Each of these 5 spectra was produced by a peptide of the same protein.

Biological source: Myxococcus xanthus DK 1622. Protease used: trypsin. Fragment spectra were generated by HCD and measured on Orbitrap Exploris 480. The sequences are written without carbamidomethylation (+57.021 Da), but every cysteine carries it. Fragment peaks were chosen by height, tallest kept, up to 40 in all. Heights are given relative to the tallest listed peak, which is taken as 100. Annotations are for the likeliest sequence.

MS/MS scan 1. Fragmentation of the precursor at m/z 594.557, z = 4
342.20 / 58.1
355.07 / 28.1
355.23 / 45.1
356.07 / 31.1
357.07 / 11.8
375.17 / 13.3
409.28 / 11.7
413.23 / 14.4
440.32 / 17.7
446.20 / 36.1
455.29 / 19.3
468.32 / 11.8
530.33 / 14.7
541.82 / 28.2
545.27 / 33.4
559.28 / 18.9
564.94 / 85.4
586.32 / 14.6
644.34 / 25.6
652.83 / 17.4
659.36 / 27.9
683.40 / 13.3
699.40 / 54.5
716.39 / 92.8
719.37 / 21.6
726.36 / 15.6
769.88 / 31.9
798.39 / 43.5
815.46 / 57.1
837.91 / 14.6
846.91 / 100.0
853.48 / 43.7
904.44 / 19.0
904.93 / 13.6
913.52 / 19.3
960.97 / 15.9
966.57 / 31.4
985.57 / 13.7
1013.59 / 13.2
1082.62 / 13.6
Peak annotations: 413.23 is y3 +THR; 659.36 is y5 +FV; 652.83 is y10²⁺; 726.36 is y11²⁺ +F; 769.88 is y12²⁺ +S; 798.39 is y13²⁺ +G; 846.91 is y14²⁺ +P; 564.94 is y14³⁺; 904.44 is y15²⁺ +D; 960.97 is y16²⁺ +L; 342.20 is b3 +IDL; 455.29 is b4 +L; 683.40 is b6 +LD; 837.91 is y14-H2O²⁺
Leading candidate: IDLLLDPGSFCELDKFVTHR (99%)
Probably co-isolated: KQSELLPGIVGELLER [z=3] - 530.33 is y4; 586.32 is b5; 699.40 is b6; 716.39 is y6; 815.46 is y7; 853.48 is b8; 966.57 is b9; 985.57 is y9; 1082.62 is y10

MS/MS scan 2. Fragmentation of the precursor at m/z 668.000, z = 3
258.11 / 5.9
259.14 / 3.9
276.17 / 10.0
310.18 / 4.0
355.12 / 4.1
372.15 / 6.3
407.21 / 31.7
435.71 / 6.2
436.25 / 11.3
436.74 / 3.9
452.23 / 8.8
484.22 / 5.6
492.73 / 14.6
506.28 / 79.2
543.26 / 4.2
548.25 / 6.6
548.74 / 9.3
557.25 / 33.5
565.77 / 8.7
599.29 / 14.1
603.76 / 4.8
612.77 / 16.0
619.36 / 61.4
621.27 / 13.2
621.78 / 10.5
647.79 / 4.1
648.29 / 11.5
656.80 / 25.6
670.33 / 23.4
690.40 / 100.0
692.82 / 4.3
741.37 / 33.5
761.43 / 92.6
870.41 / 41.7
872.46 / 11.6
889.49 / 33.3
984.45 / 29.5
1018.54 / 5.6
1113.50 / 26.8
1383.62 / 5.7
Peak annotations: 276.17 is y2 +TR; 407.21 is y3 +M; 506.28 is y4 +V; 619.36 is y5 +I; 310.18 is y5²⁺; 690.40 is y6 +A; 761.43 is y7 +A; 889.49 is y8 +Q; 1018.54 is y9 +E; 452.23 is b5; 599.29 is b6 +F; 670.33 is b7 +A; 741.37 is b8 +A; 870.41 is b9 +E; 435.71 is b9²⁺; 984.45 is b10 +N; 492.73 is b10²⁺; 1113.50 is b11 +E; 557.25 is b11²⁺; 656.80 is b13²⁺ +QA; 1383.62 is b14 +A; 259.14 is y2-NH3; 872.46 is y8-NH3; 436.25 is y8-H2O²⁺; 548.25 is b11-H2O²⁺; 548.74 is b11-NH3²⁺; 612.77 is b12-NH3²⁺; 647.79 is b13-H2O²⁺; 648.29 is b13-NH3²⁺; 258.11 is internal EQ; 372.15 is internal NEQ
Leading candidate: SGVAHFAAENEQAAIVMTR (99%)

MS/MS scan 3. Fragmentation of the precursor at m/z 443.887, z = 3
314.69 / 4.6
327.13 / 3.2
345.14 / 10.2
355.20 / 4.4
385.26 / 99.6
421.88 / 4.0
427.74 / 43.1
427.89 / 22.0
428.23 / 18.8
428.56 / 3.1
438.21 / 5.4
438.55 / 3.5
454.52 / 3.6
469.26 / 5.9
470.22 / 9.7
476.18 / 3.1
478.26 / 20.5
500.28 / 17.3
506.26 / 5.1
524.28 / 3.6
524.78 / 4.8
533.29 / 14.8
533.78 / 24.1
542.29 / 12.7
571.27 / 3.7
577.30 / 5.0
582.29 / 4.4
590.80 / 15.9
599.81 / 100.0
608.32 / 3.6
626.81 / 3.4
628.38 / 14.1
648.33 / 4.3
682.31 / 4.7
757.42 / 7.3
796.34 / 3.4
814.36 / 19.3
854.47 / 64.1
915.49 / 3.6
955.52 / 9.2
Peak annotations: 385.26 is y3 +PLR; 500.28 is y4 +D; 628.38 is y5 +K; 314.69 is y5²⁺; 757.42 is y6 +E; 854.47 is y7 +P; 427.74 is y7²⁺; 955.52 is y8 +T; 478.26 is y8²⁺; 542.29 is y9²⁺ +Q; 599.81 is y10²⁺ +D; 476.18 is b4; 469.26 is y8-H2O²⁺; 533.29 is y9-H2O²⁺; 533.78 is y9-NH3²⁺; 590.80 is y10-H2O²⁺; 438.21 is p-NH3³⁺; 327.13 is internal DQT-H2O; 345.14 is internal DQT; 355.20 is internal PEK; 470.22 is internal PEKD
Leading candidate: MDQTPEKDPLR (99%)

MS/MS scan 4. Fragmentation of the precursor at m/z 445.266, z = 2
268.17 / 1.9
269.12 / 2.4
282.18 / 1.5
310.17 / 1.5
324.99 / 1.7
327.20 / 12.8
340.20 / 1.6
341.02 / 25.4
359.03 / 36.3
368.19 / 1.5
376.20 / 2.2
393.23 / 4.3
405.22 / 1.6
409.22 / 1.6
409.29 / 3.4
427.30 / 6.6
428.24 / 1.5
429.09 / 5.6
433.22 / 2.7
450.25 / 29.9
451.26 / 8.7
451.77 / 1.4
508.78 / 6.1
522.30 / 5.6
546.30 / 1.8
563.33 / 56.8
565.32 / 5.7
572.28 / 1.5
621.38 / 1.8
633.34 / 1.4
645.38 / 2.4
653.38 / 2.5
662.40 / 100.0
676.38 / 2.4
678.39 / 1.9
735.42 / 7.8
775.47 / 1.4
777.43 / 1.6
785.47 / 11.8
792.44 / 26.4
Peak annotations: 450.25 is y4; 563.33 is y5 +I; 662.40 is y6 +V; 327.20 is b3 +NIV; 376.20 is y3-NH3; 433.22 is y4-NH3; 546.30 is y5-NH3; 645.38 is y6-NH3; 310.17 is b3-NH3
Leading candidate: NIVIGFAR (99%)

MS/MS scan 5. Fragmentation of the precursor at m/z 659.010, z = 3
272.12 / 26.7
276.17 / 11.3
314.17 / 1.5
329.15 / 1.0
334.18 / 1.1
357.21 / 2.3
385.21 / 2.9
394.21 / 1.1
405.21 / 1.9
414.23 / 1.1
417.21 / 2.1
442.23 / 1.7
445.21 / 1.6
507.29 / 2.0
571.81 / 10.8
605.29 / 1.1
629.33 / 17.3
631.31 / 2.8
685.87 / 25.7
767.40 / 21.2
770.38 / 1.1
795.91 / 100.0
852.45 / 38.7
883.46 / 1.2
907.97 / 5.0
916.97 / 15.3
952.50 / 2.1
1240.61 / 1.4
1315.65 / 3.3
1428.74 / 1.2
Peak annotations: 276.17 is y2 +TR; 405.21 is y3 +E; 631.31 is y5 +PE; 394.21 is y6²⁺ +R; 507.29 is y8²⁺ +II; 571.81 is y9²⁺ +E; 629.33 is y10²⁺ +D; 685.87 is y11²⁺ +I; 767.40 is y12²⁺ +Y; 795.91 is y13²⁺ +G; 852.45 is y14²⁺ +L; 916.97 is y15²⁺ +E; 952.50 is y16²⁺ +A; 272.12 is b3 +AAE; 385.21 is b4 +L; 442.23 is b5 +G; 605.29 is b6 +Y; 770.38 is y6-NH3; 883.46 is y7-NH3; 1240.61 is y10-NH3; 907.97 is y15-H2O²⁺; 357.21 is a4; 414.23 is a5; 314.17 is internal AEL; 334.18 is internal LGY
Leading candidate: AAELGYIDEIIRPEETR (99%)

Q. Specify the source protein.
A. Propionyl-CoA carboxylase beta chain (pccB, Q1DDA0).

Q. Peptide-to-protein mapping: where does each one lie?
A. MDQTPEKDPLR (1-11), IDLLLDPGSFCELDKFVTHR (45-64), SGVAHFAAENEQAAIVMTR (227-245), NIVIGFAR (312-319), AAELGYIDEIIRPEETR (477-493).

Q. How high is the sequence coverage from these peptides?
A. Coverage by residue: 75 of 520 (14%).